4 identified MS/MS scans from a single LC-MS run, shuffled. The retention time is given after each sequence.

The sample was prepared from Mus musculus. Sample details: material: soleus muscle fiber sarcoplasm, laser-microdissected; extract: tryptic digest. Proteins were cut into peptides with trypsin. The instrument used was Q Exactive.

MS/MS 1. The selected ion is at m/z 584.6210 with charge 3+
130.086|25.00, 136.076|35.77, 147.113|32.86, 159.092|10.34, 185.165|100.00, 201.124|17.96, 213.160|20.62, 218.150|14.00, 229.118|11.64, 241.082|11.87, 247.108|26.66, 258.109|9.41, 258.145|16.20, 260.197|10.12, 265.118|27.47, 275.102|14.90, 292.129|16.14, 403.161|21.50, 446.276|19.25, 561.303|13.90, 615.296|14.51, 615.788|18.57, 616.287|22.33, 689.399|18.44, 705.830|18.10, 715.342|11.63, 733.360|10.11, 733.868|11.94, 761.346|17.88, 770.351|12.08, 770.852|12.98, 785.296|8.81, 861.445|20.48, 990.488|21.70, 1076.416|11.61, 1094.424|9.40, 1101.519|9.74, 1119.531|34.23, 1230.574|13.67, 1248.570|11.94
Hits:
1. LVEYQEEGDKDWIK 99%
Labelled peaks: 147.113 y1; 260.197 y2; 446.276 y3; 561.303 y4; 689.399 y5; 861.445 y7; 990.488 y8; 1119.531 y9; 705.830 y11(2+); 770.351 y12(2+); 213.160 b2; 130.086 y1-NH3; 1101.519 y9-H2O; 1230.574 y10-NH3; 615.296 y10-H2O(2+); 615.788 y10-NH3(2+); 761.346 y12-H2O(2+); 185.165 a2; 201.124 internal-VE-CO; 229.118 internal-VE; 258.109 internal-QE; 292.129 internal-YQ; 136.076 immonium Y; 159.092 immonium W; 616.287 y10-NH3(2+) isotope; 770.852 y12(2+) isotope
Eluted at 48.1 min

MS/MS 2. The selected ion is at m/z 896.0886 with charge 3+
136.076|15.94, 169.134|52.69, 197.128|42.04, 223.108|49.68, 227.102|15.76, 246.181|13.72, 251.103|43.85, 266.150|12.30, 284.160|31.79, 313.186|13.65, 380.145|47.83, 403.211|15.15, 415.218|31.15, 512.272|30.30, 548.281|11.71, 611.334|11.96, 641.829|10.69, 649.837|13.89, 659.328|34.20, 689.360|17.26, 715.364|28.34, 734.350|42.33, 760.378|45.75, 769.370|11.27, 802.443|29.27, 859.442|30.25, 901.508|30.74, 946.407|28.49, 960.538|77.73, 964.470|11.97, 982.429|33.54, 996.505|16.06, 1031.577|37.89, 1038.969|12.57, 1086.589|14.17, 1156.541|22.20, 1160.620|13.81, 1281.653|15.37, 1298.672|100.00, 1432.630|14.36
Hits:
1. PVSIDVIAGESADFEC(+57.02)HVTGAQPMR 99%
Labelled peaks: 403.211 y3; 659.328 y6; 760.378 y7; 859.442 y8; 996.505 y9; 1156.541 y10; 946.407 y17(2+); 197.128 b2; 284.160 b3; 512.272 b5; 611.334 b6; 266.150 b3-H2O; 169.134 a2; 415.218 internal-VSID
Eluted at 75.3 min

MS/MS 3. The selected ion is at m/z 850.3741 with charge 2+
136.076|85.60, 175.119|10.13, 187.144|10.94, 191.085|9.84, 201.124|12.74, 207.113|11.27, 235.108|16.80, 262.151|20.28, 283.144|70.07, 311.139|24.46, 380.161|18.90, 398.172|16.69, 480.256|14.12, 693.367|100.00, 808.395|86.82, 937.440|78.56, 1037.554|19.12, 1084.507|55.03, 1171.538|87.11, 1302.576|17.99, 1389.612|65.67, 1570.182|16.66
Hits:
1. YFSMSFEN(+0.98)NVASFR 95%
Labelled peaks: 175.119 y1; 480.256 y4; 693.367 y6; 808.395 y7; 937.440 y8; 1084.507 y9; 1171.538 y10; 1302.576 y11; 1389.612 y12; 311.139 b2; 398.172 b3; 380.161 b3-H2O; 283.144 a2; 207.113 internal-FS-CO; 235.108 internal-FS; 136.076 immonium Y
Eluted at 78.4 min

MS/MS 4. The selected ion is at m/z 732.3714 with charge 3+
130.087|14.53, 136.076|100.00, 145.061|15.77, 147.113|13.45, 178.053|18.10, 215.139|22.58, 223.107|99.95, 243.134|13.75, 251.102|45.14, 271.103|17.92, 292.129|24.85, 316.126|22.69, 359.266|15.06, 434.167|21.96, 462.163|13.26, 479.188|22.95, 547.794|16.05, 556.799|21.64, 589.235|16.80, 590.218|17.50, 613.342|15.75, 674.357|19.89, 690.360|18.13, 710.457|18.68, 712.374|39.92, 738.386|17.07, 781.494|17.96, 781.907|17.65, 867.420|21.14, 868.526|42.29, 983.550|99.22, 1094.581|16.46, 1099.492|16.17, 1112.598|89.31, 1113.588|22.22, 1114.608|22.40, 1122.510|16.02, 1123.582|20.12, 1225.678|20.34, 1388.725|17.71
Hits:
1. SGGNYQISYLEN(+0.98)SAHLTIVK 99%
Labelled peaks: 147.113 y1; 359.266 y3; 710.457 y6; 781.494 y7; 868.526 y8; 983.550 y9; 1112.598 y10; 556.799 y10(2+); 1225.678 y11; 613.342 y11(2+); 1388.725 y12; 738.386 y13(2+); 145.061 b2; 316.126 b4; 479.188 b5; 130.087 y1-NH3; 1094.581 y10-H2O; 547.794 y10-H2O(2+); 462.163 b5-NH3; 589.235 b6-H2O; 590.218 b6-NH3; 215.139 internal-LT; 223.107 internal-SY-CO; 243.134 internal-LE; 251.102 internal-SY; 292.129 internal-YQ; 136.076 immonium Y
Eluted at 68.2 min